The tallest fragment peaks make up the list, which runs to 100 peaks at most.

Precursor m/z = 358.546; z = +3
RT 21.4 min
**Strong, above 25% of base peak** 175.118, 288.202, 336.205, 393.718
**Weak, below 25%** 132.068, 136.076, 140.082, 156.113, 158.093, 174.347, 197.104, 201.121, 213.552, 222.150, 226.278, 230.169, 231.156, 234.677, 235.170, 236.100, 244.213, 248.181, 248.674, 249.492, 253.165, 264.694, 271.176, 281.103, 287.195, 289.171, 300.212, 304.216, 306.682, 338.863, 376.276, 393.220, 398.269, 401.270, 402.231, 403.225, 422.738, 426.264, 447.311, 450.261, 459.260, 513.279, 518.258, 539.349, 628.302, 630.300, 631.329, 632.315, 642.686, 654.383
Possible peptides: {"[TMT6plex]-GRLDDIR": "about even, 50%", "[TMT6plex]-GRIDDLR": "about even, 50%"}
Precursor neutral mass: 1072.616 Da
Assignments (best match): y(1)-NH3 = 158.093, y(1) = 175.118, b(2)++ = 222.150, tag ion = 230.169, y(2)-NH3 = 271.176, b(1) = 287.195, y(2) = 288.202, b(4)++ = 336.205, b(5)++ = 393.718, y(3) = 403.225, b(2)-NH3 = 426.264, b(6)++ = 450.261, y(4) = 518.258, b(3)-NH3 = 539.349, y(5) = 631.329, b(4)-NH3 = 654.383

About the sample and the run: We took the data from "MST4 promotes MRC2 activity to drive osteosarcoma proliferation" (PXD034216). The biological material was derived from Homo sapiens. Sample details: strain: SaOS-2; material: osteosarcoma cells; tmt mix: MST4 overexpression and empty vector control, three replicates each. Enzyme: trypsin. Mass spectrometer: Orbitrap Fusion. Fragmentation method: HCD.